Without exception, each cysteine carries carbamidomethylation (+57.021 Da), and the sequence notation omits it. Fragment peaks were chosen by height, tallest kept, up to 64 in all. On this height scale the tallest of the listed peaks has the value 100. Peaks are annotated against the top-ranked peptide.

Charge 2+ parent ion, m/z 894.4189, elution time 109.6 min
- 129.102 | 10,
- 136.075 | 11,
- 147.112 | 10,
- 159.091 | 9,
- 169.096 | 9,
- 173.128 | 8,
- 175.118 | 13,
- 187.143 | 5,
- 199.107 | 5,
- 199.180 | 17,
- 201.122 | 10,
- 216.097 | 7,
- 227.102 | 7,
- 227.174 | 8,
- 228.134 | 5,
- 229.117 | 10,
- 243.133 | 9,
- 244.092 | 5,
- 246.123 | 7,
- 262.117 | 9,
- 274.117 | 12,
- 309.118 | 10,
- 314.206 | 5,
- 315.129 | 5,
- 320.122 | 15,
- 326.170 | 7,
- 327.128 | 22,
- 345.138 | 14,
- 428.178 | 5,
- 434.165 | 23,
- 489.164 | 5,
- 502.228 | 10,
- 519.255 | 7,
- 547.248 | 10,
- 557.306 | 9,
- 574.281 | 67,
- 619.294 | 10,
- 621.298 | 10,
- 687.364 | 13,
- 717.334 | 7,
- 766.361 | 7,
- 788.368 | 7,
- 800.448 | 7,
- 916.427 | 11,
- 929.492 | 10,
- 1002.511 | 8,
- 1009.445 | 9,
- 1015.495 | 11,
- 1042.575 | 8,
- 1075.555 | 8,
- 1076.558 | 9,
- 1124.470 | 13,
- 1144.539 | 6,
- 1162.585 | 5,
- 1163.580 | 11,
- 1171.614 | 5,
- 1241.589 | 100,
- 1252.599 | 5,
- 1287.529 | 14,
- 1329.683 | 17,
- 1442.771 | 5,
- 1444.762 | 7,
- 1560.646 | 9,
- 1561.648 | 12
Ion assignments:
- y1+, 175.12
- y5+, 557.31
- y6+, 717.33
- y7+, 788.37
- y8+, 916.43
- y9+, 1015.50
- y10+, 1144.54
- y11+, 1241.59
- y11++, 621.30
- b3+, 320.12
- b4+, 434.17
- b5+, 547.25
- a5+, 519.26
- int PEV, 326.17
Match: DGFNIPEVQACPEVGR [near certain, 99%]
Theoretical neutral mass: 1786.8308 Da
Error: -4.2 ppm
Intensity explained: 32%
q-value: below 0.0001
Species: Sparus aurata
Measured neutral mass: 1786.823 Da
Apparently also in the isolation window: ESQISAEIELLPTNDK (2+, m/z 893.96): y1+ 147.11, b3+ 345.14, y5+ 574.28, y6+ 687.36, y7+ 800.45, y8+ 929.49, y9+ 1042.58, y10+ 1171.61, y12+ 1329.68, y13+ 1442.77

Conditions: Species of origin: Sparus aurata. Sample conditions: material: skin mucus; treatment: repeated net-handling. The peptides come from proteins digested with trypsin. Instrument of acquisition: Q Exactive.